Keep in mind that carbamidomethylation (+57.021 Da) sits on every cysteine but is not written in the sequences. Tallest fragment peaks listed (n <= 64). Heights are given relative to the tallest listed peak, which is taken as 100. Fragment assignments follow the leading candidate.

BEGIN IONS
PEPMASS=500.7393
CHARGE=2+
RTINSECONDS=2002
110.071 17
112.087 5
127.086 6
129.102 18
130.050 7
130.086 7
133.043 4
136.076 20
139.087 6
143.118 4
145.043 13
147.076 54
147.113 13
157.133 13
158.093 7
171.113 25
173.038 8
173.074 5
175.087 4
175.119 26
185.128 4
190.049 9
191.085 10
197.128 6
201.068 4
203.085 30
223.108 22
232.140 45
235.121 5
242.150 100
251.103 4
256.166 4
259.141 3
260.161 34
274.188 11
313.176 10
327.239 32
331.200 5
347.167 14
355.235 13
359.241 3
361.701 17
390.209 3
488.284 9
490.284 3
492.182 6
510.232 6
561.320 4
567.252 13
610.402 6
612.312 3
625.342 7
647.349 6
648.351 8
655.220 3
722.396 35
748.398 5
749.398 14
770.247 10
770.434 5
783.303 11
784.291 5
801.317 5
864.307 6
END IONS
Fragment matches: 175.119: y1; 359.241: y3; 488.284: y4; 625.342: y5; 313.176: y5++; 722.396: y6; 361.701: y6++; 158.093: y1-NH3; 110.071: immonium H; 112.087: immonium R-NH3
Proposed sequence: M[+15.9949]MPHELAR (0.65); alternatively MM[+15.9949]PHELAR (0.30)
Organism: Bombyx mori; Measured neutral mass: 999.464 Da

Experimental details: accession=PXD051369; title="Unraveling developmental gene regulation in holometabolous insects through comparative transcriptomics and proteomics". The sample was prepared from Bombyx mori. Recorded for this sample: material: whole animal; time: egg, freshly laid (white); stage: egg. The peptides come from proteins digested with trypsin. Fragment spectra were generated by HCD and measured on Orbitrap Exploris 480.